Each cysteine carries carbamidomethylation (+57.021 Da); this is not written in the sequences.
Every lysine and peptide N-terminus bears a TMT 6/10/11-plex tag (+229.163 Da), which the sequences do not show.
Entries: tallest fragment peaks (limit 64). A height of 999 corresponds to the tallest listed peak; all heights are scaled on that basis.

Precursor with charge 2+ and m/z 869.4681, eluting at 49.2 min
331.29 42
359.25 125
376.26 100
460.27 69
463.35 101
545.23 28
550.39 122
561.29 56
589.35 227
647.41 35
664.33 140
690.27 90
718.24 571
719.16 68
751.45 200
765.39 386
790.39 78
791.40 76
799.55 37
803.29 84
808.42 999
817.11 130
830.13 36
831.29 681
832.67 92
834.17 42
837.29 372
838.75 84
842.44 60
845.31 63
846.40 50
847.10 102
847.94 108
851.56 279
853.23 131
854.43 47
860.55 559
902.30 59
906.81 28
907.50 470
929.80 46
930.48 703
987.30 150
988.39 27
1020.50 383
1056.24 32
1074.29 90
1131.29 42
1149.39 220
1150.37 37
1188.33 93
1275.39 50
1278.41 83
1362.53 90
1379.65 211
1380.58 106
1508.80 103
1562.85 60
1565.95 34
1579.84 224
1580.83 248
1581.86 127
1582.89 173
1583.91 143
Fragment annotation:
ion	m/z
y1	376.26
y2	463.35
y3	550.39
y4	664.33
y5	751.45
y6	808.42
y7	907.50
y8	1020.50
y9	1149.39
y10	1278.41
y11	1379.65
b1	359.25
b2	460.27
b3	589.35
b4	718.24
b5	831.29
b6	930.48
b7	987.30
b8	1074.29
b9	1188.33
b10	1275.39
b11	1362.53
y4-NH3	647.41
y6-H2O	790.39
a1	331.29
a3	561.29
a5	803.29
a4 or y11++	690.27
precursor-H2O++	860.55
b4 13C	719.16
b7 13C	988.39
y9 13C	1150.37
y11 13C	1380.58
Candidate sequences:
1. ETEELVGSNSSK (firm)
Formula: C67[13C]8H126N16[15N]2O28
Calculated monoisotopic mass: 1736.9198 Da
Mass error: +1.1 ppm
Backbone bonds with an ion: 11 of 11
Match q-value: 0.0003
From protein: Serine/threonine-protein phosphatase 4 regulatory subunit 2 (PPP4R2, Q9NY27)
Taxon: Homo sapiens
Precursor neutral mass: 1736.922 Da
Order not shown by the fragments: none

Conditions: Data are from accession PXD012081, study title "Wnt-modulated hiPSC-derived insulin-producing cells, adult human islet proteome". The biological source of the sample is Homo sapiens. Conditions of this sample: run type: fraction series; material: hiPSC-derived pancreatic endocrine cells and adult pancreatic islets (mixed in TMT pool); extract: basic pH reversed-phase peptide fraction. The digest was prepared with trypsin. Spectra were acquired by CID fragmentation; the instrument was Orbitrap Fusion. Expect fragment mass errors of up to 0.5 m/z.